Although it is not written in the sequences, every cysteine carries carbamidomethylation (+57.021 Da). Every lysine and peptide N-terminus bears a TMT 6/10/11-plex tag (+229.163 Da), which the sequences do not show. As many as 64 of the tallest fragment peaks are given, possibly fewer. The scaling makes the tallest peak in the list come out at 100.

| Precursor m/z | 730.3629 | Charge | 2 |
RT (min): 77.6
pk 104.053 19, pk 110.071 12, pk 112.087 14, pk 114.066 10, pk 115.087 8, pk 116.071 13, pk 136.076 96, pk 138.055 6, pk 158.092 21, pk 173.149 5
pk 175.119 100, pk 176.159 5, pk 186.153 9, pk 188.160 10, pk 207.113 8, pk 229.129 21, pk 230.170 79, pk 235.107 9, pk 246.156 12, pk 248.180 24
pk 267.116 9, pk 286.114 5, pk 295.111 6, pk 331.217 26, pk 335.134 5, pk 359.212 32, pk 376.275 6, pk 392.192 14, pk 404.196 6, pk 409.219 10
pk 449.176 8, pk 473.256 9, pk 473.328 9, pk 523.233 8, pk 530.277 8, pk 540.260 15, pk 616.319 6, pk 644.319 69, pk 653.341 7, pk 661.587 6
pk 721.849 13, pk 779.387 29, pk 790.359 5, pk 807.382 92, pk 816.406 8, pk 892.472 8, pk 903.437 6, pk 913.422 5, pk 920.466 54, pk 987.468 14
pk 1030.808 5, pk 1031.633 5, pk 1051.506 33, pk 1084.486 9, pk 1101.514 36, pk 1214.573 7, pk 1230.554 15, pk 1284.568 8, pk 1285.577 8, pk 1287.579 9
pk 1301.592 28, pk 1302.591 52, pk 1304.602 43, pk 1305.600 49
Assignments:
104.053: M immonium
112.087: R-NH3 immonium
136.076: Y immonium
158.092: y_1-NH3
175.119: y_1
207.113: int. YA-CO
229.129: y_2-NH3
230.170: whole tag
235.107: int. YA
246.156: y_2
267.116: int. MY-CO
286.114: int. NGN
295.111: int. MY
331.217: a_1
335.134: int. GNY
359.212: b_1
392.192: y_3-NH3
409.219: y_3
449.176: int. NGNY
473.256: b_2
523.233: y_4-NH3
530.277: b_3
540.260: y_4
644.319: b_4
653.341: y_5
721.849: parent-NH3 2+
779.387: a_5
790.359: b_5-NH3
807.382: b_5
816.406: y_6
892.472: a_6
903.437: b_6-NH3
913.422: y_7-NH3
920.466: b_6
987.468: y_8
1051.506: b_7
1084.486: y_9-NH3
1101.514: y_9
1214.573: b_8
ID: ENGNYIMYAR (confidence 0.99)
PTMs: only the fixed ones
Formula: C61[13C]4H99N16[15N]O19S
Calculated monoisotopic mass: 1458.7128 Da
Precursor error: -1.1 ppm
Intensity explained: 72%
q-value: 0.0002
Species: Mus musculus
Neutral mass: 1458.711 Da

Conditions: Species of origin: Mus musculus. Recorded for this sample: material: primary lung fibroblasts; tmt channels: control, hypoosmotic, hyperosmotic, low temperature, high temperature (duplicates) mixed in one run. Digestion protease: trypsin. The instrument in this experiment was Q Exactive; ions were fragmented by HCD.